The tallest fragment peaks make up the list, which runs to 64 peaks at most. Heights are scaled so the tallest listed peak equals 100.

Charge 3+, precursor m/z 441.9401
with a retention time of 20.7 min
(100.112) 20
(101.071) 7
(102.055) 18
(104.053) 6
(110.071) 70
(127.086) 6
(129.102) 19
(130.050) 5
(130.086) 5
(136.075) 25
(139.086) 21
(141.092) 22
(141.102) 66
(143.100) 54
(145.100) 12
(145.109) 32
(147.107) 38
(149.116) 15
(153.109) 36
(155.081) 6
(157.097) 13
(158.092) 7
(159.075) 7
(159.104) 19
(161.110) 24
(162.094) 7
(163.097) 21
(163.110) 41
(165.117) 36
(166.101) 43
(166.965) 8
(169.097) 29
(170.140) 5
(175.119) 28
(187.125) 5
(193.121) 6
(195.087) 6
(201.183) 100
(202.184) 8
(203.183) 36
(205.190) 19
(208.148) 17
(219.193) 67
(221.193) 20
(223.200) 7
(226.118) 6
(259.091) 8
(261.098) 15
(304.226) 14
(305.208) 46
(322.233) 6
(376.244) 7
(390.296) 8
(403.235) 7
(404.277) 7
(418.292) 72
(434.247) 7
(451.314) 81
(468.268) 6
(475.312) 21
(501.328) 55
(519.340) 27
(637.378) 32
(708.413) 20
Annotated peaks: E immonium = 102.055, intact tag = 305.208, a1 = 390.296, y5^2 = 403.235, b1 = 418.292, y1 = 451.314, b2-H2O = 501.328, b2 = 519.340, y3 = 637.378, y4 = 708.413
Call: (+304.21)-LTPAGEK(+304.21)
P(correct): 99%
PTMs: an iTRAQ 8-plex tag on the N-terminus and an iTRAQ 8-plex tag on K7
Elemental formula: C45[13C]14H102N14[15N]2O17
Calculated mass: 1322.8019 Da
Intensity explained: 24%
Backbone bonds with an ion: 5 of 6
Order taken from the database: G5-E6

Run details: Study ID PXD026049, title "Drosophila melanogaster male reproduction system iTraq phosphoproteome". Material from Drosophila melanogaster was analysed. The sample: material: male reproductive system (testis, accessory gland, ejaculatory duct, ejaculatory bulb); extract: TiO2 phosphopeptide enrichment; mixed conditions: Wolbachia wMel-infected and uninfected males, 3 replicates each. Proteolytic enzyme: trypsin. For these measurements the instrument was Q Exactive HF and fragmentation was done by HCD.